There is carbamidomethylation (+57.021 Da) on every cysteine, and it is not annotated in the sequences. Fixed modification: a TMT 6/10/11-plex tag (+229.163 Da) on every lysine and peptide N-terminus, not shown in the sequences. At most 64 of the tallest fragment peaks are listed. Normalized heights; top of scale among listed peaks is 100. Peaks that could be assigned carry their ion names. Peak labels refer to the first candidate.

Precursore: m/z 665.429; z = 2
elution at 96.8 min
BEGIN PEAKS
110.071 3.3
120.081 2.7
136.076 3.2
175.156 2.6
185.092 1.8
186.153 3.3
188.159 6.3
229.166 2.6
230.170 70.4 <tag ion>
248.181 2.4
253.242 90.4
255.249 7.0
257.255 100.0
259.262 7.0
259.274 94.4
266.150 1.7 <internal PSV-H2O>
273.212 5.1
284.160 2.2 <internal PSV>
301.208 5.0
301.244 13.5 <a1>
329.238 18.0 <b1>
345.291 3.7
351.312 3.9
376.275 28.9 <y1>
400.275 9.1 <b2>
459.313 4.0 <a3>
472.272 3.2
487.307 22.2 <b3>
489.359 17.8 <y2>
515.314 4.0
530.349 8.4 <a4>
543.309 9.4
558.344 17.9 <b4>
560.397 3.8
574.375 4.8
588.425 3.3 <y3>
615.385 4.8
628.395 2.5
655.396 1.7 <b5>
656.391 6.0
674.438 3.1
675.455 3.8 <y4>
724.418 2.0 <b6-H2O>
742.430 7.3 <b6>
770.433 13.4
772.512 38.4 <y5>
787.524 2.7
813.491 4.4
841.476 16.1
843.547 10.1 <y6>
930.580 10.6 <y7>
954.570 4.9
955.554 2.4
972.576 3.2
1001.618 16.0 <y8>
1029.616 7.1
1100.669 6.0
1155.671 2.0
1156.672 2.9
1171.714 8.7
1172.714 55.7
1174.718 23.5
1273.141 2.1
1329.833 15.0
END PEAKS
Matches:
  VASAPSVIK (prob. 99%)
Explained intensity: 36%; Cleavages seen: 8 of 8; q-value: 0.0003; Species: Mytilus galloprovincialis
Another precursor seems to contribute: AGGGALNALK [z=2] - b4 472.272, b5 543.309, y3 560.397, b6 656.391, y4 674.438, b7 770.433, y5 787.524, b8 841.476

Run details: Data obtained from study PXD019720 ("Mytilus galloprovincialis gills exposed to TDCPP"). The sample comes from Mytilus galloprovincialis. Experimental condition: run type: fraction series; material: gills; mixed conditions: control, solvent control (acetone) and TDCPP 10 µg/L at 7 and 28 days; extract: high pH reversed-phase peptide fraction; fraction: fraction 6. The digest was prepared with trypsin. Instrument: LTQ Orbitrap Elite.